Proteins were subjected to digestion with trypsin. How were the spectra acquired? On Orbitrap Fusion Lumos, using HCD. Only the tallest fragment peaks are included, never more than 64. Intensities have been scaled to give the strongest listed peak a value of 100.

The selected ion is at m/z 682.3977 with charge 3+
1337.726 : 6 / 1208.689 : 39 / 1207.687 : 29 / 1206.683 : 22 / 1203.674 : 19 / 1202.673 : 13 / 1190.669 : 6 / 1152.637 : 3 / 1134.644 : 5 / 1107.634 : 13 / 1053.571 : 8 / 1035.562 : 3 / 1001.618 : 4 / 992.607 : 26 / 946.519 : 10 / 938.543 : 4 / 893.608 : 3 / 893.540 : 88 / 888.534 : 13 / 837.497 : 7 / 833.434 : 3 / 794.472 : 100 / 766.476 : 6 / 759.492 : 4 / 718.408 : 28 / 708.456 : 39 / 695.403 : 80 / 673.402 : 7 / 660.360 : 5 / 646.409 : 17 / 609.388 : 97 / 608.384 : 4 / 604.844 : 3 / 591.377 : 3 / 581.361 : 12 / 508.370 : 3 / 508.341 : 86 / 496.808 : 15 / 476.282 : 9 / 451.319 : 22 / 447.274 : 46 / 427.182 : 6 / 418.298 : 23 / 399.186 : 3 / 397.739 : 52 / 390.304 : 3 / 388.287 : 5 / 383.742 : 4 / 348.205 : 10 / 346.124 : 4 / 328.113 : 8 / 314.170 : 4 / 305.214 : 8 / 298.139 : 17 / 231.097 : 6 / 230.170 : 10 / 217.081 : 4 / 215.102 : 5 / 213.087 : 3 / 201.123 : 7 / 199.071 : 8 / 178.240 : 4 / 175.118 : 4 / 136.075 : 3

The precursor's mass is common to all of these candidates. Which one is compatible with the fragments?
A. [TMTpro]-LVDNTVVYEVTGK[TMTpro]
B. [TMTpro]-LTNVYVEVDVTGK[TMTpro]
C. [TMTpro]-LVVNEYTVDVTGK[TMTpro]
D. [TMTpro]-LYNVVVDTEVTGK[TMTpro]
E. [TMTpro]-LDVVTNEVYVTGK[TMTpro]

[TMTpro]-LYNVVVDTEVTGK[TMTpro], listed as D. b and y ions matched in the spectrum: 8 for A, 6 for B, 6 for C, 17 for D and 6 for E.

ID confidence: 99%
Annotated peaks:
* 794.472 = b4
* 609.388 = y3
* 893.540 = b5
* 508.341 = y2
* 695.403 = b3
* 1208.689 = b8
* 708.456 = y4
* 992.607 = b6
* 418.298 = b1
* 451.319 = y1
* 1107.634 = b7
* 581.361 = b2
* 328.113 = internal-DTE-H2O
* 199.071 = internal-DT-H2O
* 1053.571 = y7
* 305.214 = tag ion
* 837.497 = y5
* 201.123 = internal-VT
* 766.476 = a4
* 1337.726 = b9
* 231.097 = internal-TE
* 1190.669 = b8-H2O
* 215.102 = internal-VD
* 346.124 = internal-DTE
* 938.543 = y6
* 217.081 = internal-DT
* 314.170 = internal-VVD
* 390.304 = a1
* 1035.562 = y7-H2O
* 136.075 = Imm-Y
* 1152.637 = y8
* 591.377 = y3-H2O
* 213.087 = internal-TE-H2O
Likely also present: [TMTpro]-LLDLELTSR [z=2] - y1 175.118, y4 476.282, b3 646.409, y6 718.408, b4 759.492, y7 833.434, b5 888.534, y8 946.519, b6 1001.618